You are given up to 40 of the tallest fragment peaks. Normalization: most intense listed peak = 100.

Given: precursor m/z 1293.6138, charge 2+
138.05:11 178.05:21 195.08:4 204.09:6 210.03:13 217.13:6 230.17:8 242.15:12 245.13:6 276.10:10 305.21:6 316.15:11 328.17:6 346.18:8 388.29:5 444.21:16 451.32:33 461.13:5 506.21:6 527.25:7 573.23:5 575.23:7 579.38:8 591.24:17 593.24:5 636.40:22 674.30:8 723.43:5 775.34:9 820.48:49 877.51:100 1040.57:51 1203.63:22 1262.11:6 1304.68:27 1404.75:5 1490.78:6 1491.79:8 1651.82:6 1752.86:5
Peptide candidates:
* SDIQM[+15.9949]PFTC[+57.0215]SVTYYGPSGQK[+304.2071] - 99%
Modified residues: oxidation on M5, carbamidomethylation on C9 and a TMTpro tag on K20; Error: +1.1 ppm; Intensity explained: 79%; Protein match: CD166 antigen (Alcam, Q61490); Position in protein: 212-231; Protein's organism: Mus musculus; Measured neutral mass: 2585.213 Da; Stretches of unproven order: S1-I3, P6-C9, S10-V11
Interpreted peaks:
* 217.13 = internal PF-CO
* 242.15 = internal IQ
* 245.13 = internal PF
* 276.10 = internal QM[+15.9949]
* 305.21 = cleaved tag
* 316.15 = b3
* 328.17 = internal PFT-H2O
* 346.18 = internal PFT
* 444.21 = b4
* 451.32 = y1
* 506.21 = internal PFTC[+57.0215]
* 527.25 = b5-CH4SO
* 573.23 = b5-H2O
* 579.38 = y2
* 591.24 = b5
* 593.24 = internal PFTC[+57.0215]S
* 636.40 = y3
* 723.43 = y4
* 820.48 = y5
* 877.51 = y6
* 1040.57 = y7
* 1203.63 = y8
* 1304.68 = y9
* 1490.78 = y11
* 1491.79 = y11 iso1

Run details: Organisms in this study: Acyrthosiphon pisum and Mus musculus. Conditions of this sample: material: tissue membrane protein fraction (pooled TMT mix of six tissues); tmt channels: kidney, heart, brain, liver, brown adipose tissue, white adipose tissue (2 replicates each), tissue mixture; extract: SDC-ACE enriched de-palmitoylated peptides; method: TMTpro labelling, high pH RP fractionation, Orbitrap Exploris 480, HCD; fraction: high pH fraction 05. Digestion enzyme: trypsin. Method used for fragmentation: HCD.